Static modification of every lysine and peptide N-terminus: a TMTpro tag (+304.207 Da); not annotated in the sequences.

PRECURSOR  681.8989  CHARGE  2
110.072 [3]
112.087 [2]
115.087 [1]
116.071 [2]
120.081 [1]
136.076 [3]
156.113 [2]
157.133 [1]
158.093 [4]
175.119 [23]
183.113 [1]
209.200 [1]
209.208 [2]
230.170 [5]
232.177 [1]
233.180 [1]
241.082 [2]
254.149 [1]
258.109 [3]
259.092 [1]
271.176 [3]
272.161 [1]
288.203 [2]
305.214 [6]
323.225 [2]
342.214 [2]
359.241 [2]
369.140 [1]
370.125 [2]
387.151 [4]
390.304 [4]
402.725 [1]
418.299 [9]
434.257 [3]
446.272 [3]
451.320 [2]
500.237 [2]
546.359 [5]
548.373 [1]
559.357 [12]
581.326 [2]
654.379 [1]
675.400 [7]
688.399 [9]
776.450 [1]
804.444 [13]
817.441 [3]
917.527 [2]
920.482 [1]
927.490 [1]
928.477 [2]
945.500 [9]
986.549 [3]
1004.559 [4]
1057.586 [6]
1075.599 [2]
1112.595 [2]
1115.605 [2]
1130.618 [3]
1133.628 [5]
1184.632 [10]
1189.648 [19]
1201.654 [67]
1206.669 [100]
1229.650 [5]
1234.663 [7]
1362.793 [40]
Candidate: IQEELSALR [secure]
Mods: only the fixed ones
Elemental formula: C53[13C]7H104N14[15N]2O19
Monoisotopic mass: 1361.7839 Da
Precursor error: -0.5 ppm
Explained intensity: 41%
Cleavages seen: 8 of 8
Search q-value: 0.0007
Measured neutral mass: 1361.783 Da
Matched peaks: 175.119 y1 +R, 288.203 y2 +L, 359.241 y3 +A, 446.272 y4 +S, 559.357 y5 +L, 688.399 y6 +E, 817.441 y7 +E, 945.500 y8 +Q, 418.299 b1 +I, 546.359 b2 +Q, 675.400 b3 +E, 804.444 b4 +E, 917.527 b5 +L, 1004.559 b6 +S, 1075.599 b7 +A, 158.093 y1-NH3, 271.176 y2-NH3, 342.214 y3-NH3, 927.490 y8-H2O, 928.477 y8-NH3, 986.549 b6-H2O, 1057.586 b7-H2O, 390.304 a1, 776.450 a4, 1362.793 parent, 254.149 internal-LSA-H2O, 272.161 internal-LSA, 369.140 internal-QEE-H2O, 387.151 internal-QEE, 500.237 internal-QEEL, 112.087 Imm-R-NH3, 305.214 whole tag

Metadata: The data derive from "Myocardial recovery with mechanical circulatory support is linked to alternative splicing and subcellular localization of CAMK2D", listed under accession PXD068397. The sample material stems from Homo sapiens. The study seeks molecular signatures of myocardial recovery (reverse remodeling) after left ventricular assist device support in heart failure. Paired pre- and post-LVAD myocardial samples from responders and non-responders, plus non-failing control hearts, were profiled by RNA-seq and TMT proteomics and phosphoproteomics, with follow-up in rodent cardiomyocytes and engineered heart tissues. The digestion used trypsin. Mass spectrometer: Q Exactive HF-X. Multiply charged fragments may be listed at their singly charged m/z, since the data were charge-deconvoluted.